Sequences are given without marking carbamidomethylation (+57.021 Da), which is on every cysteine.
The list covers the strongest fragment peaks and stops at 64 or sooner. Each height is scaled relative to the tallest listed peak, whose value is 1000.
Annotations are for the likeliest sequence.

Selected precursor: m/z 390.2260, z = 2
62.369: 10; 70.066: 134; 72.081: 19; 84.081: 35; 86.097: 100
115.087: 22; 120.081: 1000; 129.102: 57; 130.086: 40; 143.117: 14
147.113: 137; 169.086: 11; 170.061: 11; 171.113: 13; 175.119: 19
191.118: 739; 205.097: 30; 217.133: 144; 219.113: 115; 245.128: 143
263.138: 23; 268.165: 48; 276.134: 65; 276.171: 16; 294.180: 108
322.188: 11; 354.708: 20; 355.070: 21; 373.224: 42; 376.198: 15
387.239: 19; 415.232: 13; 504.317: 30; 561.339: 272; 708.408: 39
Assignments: 70.066 -> imm P | 84.081 -> imm K-NH3 | 86.097 -> imm L/I | 120.081 -> imm F | 129.102 -> y1-H2O | 130.086 -> y1-NH3 | 143.117 -> int(GL-CO) | 147.113 -> y1 | 171.113 -> int(GL) | 191.118 -> a2 | 205.097 -> int(FG) | 217.133 -> int(PF-CO) | 219.113 -> b2 | 245.128 -> int(PF) | 268.165 -> int(GLP) | 276.134 -> b3 | 276.171 -> y2-H2O | 294.180 -> y2 | 354.708 -> y6²⁺ | 373.224 -> y3-H2O | 415.232 -> int(FGLP) | 504.317 -> y4 | 561.339 -> y5 | 708.408 -> y6
Assignment: AFGLPFK (99%)
Elemental formula: C40H58N8O8 | Precursor error: -0.4 ppm | Protein: Large ribosomal subunit protein uL5 (rplE, D8E049) | Residues: 173-179 | Organism: Segatella baroniae | Measured neutral mass: 778.437 Da | Order not shown by the fragments: L4-P5

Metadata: The specimen is from Segatella baroniae B14. Conditions of this sample: strain: B14; material: cells; medium: M2-B. Proteolytic enzyme: trypsin. Instrument: Q Exactive HF, HCD.